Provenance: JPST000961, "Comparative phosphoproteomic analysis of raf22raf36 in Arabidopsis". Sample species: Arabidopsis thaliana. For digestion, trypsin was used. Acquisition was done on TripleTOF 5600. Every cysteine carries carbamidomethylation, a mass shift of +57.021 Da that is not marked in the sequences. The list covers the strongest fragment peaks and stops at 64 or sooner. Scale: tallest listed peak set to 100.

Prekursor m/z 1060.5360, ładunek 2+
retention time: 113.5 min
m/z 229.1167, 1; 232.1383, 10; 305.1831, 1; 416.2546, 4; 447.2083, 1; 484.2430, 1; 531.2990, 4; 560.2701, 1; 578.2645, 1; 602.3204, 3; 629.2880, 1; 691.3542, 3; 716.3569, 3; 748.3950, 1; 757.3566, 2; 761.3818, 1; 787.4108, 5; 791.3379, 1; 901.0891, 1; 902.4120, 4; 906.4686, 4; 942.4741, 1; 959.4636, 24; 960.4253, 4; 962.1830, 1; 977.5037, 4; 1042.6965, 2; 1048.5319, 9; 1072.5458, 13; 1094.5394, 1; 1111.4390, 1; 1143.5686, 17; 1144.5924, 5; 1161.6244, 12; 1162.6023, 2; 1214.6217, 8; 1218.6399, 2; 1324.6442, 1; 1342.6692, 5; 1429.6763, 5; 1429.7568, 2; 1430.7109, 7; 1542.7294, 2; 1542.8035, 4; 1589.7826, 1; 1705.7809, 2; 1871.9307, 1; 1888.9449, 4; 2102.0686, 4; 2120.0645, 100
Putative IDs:
* LAETYLSQAALGDANADAIGR: confident
Precursor mass error: +1.4 ppm
Matched intensity: 84%
Bond coverage: 14 of 20
Peptide ends: one end was not made by the enzyme
Residues the ladder does not order: L1-Y5, A18-I19, G20-R21
Assigned peaks: precursor at 2120.0645; y(10) at 959.4636; y(12) at 1143.5686; y(11) at 1072.5458; b(11) at 1161.6244; y(2) at 232.1383; b(10) at 1048.5319; y(13) at 1214.6217; y(8) at 787.4108; y(14) at 1342.6692; y(15) at 1429.6763; b(11)-NH3 at 1144.5924; b(9) at 977.5037; b(8) at 906.4686; y(16) at 1542.8035; b(19) at 1888.9449; y(4) at 416.2546; y(5) at 531.2990; y(6) at 602.3204; b(6) at 691.3542; y(7) at 716.3569; b(12) at 1218.6399; b(5)-H2O at 560.2701; y(14)-H2O at 1324.6442; b(16) at 1589.7826; b(19)-NH3 at 1871.9307